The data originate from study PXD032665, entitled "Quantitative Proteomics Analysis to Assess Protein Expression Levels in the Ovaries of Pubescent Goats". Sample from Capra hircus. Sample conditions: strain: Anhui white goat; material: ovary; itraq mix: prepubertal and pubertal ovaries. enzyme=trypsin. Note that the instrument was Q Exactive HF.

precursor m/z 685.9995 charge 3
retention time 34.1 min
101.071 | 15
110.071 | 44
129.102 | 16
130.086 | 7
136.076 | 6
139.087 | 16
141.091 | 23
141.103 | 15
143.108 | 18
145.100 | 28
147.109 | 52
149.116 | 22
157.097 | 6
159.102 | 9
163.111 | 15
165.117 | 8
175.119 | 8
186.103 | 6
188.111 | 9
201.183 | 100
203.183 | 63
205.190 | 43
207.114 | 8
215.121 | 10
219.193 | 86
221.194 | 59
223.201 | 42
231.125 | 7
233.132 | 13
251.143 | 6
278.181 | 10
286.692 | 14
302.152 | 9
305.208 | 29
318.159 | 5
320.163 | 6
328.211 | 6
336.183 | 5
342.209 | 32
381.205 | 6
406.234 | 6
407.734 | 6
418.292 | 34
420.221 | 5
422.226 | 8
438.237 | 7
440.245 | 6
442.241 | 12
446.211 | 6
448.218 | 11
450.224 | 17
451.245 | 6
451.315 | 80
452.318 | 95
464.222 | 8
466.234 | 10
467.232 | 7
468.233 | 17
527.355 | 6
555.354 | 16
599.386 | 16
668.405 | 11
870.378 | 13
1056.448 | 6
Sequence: (+304.21)-LHQMSVADSGEYVC(+57.02)R (prob. 0.99)
Formula: C79[13C]7H138N25[15N]O28S2 | Calculated monoisotopic mass: 2054.9820 Da | Error: -2.6 ppm | Cleavages seen: 8 of 14 | Order taken from the database: A7-D8, S9-C14
Labelled peaks: 101.071: Imm-Q, 110.071: Imm-H, 136.076: Imm-Y, 175.119: y1, 278.181: b2++, 342.209: b3++, 407.734: b4++, 418.292: b1, 442.241: b5-H2O++, 451.245: b5++, 527.355: a2, 555.354: b2, 870.378: y7, 1056.448: y9